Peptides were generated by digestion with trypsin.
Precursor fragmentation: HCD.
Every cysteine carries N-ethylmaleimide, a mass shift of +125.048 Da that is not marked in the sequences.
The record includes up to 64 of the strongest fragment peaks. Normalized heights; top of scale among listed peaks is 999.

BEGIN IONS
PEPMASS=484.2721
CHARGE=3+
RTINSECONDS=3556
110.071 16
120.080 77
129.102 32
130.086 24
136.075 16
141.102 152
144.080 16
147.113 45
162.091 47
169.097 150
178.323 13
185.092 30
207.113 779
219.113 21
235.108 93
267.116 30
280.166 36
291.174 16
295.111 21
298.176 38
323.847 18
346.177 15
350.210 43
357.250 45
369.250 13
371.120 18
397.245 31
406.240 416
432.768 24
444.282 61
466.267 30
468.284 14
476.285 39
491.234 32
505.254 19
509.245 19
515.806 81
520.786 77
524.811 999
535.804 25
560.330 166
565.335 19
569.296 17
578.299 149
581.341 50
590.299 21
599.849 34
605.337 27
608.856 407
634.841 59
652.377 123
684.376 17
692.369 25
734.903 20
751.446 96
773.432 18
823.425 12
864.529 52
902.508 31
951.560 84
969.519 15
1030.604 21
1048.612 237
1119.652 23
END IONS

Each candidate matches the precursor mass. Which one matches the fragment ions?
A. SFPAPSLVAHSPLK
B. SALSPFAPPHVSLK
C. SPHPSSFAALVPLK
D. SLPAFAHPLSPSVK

Candidate A. A count of matched b and y ions gives 17 for A, 1 for B, 4 for C and 2 for D.

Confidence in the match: confident, 99%
Fragment ions: 110.071: immonium H | 120.080: immonium F | 129.102: y1-H2O | 130.086: y1-NH3 | 141.102: int(PA-CO) | 147.113: y1 | 169.097: int(PA) | 185.092: int(PS) | 207.113: a2 | 235.108: b2 | 280.166: int(PSL-H2O) | 291.174: y5++ | 298.176: int(PSL) | 357.250: y3 | 397.245: int(PSLV) | 406.240: y12+++ | 432.768: y8++ | 444.282: y4 | 466.267: int(PAPSL) | 468.284: int(PSLVA) | 476.285: y9++ | 515.806: y10-H2O++ | 524.811: y10++ | 560.330: y11++ | 565.335: int(PAPSLV) | 581.341: y5 | 599.849: y12-H2O++ | 605.337: int(PSLVAH) | 608.856: y12++ | 652.377: y6 | 751.446: y7 | 864.529: y8 | 951.560: y9 | 1030.604: y10-H2O | 1048.612: y10 | 1119.652: y11